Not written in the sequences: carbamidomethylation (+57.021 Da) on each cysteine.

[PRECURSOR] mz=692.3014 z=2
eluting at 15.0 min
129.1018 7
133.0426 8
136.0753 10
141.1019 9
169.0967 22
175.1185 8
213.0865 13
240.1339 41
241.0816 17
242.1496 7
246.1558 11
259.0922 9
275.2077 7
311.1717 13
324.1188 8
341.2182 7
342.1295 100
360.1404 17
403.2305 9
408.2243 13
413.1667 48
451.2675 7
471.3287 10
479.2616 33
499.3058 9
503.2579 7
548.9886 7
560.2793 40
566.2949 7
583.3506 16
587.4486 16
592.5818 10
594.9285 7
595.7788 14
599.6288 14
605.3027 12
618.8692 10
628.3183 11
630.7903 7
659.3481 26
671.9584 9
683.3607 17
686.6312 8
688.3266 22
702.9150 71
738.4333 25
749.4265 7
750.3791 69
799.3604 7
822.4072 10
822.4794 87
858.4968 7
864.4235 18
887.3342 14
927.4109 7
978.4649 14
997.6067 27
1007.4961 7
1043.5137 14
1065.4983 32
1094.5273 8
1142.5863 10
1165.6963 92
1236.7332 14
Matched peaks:
y1 +R	175.1185
y3 +ID	403.2305
y4 +Y	566.2949
y6 +PS	750.3791
y7 +N	864.4235
y8 +N	978.4649
y9 +S	1065.4983
immonium C(cam)	133.0426
immonium Y	136.0753
Best hit: SACSNNPSYIDR
How sure: fairly confident
Alternative assignments: -
Modifications: only the fixed ones | Formula: C55H86N18O22S | Cleavages seen: 7 of 11 | Protein match: Transformation/transcription domain-associated protein (TRRAP, Q9Y4A5) | Location: 2277-2288 | Taxon: Homo sapiens | Neutral mass: 1382.588 Da

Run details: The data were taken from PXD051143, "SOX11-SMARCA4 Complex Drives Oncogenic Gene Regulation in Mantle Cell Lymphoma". Sample: Homo sapiens. Sample details: strain: JVM2; material: nuclear protein extract; genotype: BioID2-SOX11 fusion; treatment: doxycycline 0.1 ug/mL and biotin 50 uM; time: 24 h; extract: streptavidin pull-down of biotinylated proteins. Digestion enzyme: trypsin. Instrument: Orbitrap Fusion Lumos; fragmentation: HCD.